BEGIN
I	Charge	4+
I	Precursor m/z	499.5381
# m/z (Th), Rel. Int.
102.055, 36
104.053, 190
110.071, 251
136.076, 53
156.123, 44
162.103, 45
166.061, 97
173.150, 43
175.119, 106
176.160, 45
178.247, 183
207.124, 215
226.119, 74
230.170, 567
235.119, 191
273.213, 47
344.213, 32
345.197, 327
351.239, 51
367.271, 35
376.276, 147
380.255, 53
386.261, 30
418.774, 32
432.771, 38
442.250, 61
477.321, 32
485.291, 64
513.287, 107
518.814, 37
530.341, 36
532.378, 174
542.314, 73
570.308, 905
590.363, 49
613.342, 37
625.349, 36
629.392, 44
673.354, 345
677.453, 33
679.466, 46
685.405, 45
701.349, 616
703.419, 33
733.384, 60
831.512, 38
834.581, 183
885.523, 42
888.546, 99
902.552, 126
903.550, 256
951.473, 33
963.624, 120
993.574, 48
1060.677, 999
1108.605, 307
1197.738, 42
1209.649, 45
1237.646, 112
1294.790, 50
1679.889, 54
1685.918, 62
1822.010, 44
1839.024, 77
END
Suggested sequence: (tmt)-DPAGMPHPETK(tmt)K(tmt)
Assignment confidence: 0.99
Competing matches: none in contention
Mods: a TMT 6/10/11-plex tag on the N-terminus, a TMT 6/10/11-plex tag on K11 and a TMT 6/10/11-plex tag on K12
Chemical formula: C80[13C]12H150N19[15N]3O24S
Error: +0.3 ppm
Share of listed intensity explained: 67%
Cleavages seen: 11 of 11
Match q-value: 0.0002
Species: Homo sapiens
Order taken from the database: none
Fragment matches: y1 at 376.276 | y2^2 at 367.271 | y3 at 834.581 | y4 at 963.624 | y5 at 1060.677 | y6 at 1197.738 | y7 at 1294.790 | b1 at 345.197 | b2 at 442.250 | b3 at 513.287 | b4 at 570.308 | b5 at 701.349 | y6-18^2 at 590.363 | a3 at 485.291 | a4 at 542.314 | a5 at 673.354 | PH-28 internal at 207.124 | PAG internal at 226.119 | PH internal at 235.119 | PETK(tmt) internal at 685.405 | imm. E at 102.055 | imm. M at 104.053 | imm. H at 110.071 | cleaved tag at 230.170

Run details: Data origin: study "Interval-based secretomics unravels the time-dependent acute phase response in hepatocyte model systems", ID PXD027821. The sample material stems from Homo sapiens. Recorded for this sample: material: secretome (cell culture supernatant). The peptides result from digestion with trypsin. Acquired on Q Exactive.